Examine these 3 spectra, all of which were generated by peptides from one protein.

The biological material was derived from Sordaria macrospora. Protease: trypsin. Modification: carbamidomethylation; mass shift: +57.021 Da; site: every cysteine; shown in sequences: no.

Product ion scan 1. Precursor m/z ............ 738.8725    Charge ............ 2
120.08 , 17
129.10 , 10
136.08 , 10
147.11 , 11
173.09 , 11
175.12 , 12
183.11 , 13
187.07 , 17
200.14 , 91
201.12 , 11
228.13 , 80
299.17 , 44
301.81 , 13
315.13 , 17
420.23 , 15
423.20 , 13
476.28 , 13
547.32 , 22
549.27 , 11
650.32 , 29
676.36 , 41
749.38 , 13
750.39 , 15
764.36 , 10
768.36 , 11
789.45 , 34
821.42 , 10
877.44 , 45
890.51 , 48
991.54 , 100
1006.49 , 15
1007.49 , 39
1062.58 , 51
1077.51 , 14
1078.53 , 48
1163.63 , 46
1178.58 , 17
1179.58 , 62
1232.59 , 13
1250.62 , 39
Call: NLATAEGAVTECIK
Est. probability: 99%
Matched peaks: 129.10: y1-H2O | 147.11: y1 | 200.14: a2 | 228.13: b2 | 299.17: b3 | 420.23: y3 | 549.27: y4 | 650.32: y5 | 749.38: y6 | 877.44: y8 | 1006.49: y9 | 1077.51: y10 | 1178.58: y11 | 1232.59: y12-NH3

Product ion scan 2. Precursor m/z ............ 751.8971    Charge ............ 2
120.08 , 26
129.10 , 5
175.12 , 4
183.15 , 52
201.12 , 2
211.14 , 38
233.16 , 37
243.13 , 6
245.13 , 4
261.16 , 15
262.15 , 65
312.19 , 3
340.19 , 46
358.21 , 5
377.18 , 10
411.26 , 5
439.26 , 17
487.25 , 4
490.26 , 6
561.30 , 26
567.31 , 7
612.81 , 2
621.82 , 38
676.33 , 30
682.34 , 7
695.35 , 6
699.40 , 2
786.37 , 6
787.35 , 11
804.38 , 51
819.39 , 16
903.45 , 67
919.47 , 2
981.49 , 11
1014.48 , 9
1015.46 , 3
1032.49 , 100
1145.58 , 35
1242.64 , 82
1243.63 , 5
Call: IFPLEVQDAIDSR
Est. probability: 99%
Matched peaks: 120.08: imm F | 175.12: y1 | 183.15: internal PL-CO | 211.14: internal PL | 233.16: a2 | 243.13: internal LE | 245.13: y2-NH3 | 261.16: b2 | 262.15: y2 | 340.19: internal PLE | 358.21: b3 | 377.18: y3 | 439.26: internal PLEV | 487.25: internal FPLE | 490.26: y4 | 561.30: y5 | 567.31: internal PLEVQ | 612.81: y11-H2O(2+) | 621.82: y11(2+) | 676.33: y6 | 682.34: internal PLEVQD | 695.35: y12(2+) | 699.40: b6 | 786.37: y7-H2O | 787.35: y7-NH3 | 804.38: y7 | 903.45: y8 | 1014.48: y9-H2O | 1015.46: y9-NH3 | 1032.49: y9 | 1145.58: y10 | 1242.64: y11

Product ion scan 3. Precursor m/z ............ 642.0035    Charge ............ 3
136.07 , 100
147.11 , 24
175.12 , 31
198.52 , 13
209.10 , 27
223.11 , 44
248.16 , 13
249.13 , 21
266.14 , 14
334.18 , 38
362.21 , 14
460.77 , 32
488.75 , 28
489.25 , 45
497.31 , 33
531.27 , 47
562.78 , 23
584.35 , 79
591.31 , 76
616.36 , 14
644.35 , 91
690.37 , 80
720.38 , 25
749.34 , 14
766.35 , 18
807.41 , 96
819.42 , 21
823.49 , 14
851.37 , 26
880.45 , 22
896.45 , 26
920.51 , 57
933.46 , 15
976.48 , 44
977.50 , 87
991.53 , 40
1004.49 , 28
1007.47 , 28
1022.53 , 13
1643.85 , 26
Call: RLNM(+15.99)IYLANEVTQQSK
Est. probability: 99%
Matched peaks: 147.11: y1 | 266.14: b4(2+) | 362.21: y3 | 531.27: b4 | 591.31: y5 | 616.36: a5 | 644.35: b5 | 690.37: y6 | 807.41: b6 | 819.42: y7 | 880.45: b15-H2O(2+) | 933.46: y8 | 991.53: b8 | 1004.49: y9

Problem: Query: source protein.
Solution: CID domain-containing protein (SMACR_04470, A0A8S8ZYL9).

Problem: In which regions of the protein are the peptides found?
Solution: RLNMIYLANEVTQQSK (55-70), IFPLEVQDAIDSR (116-128), NLATAEGAVTECIK (212-225).

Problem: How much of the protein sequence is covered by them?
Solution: That is 43 of 392 residues, so 11%.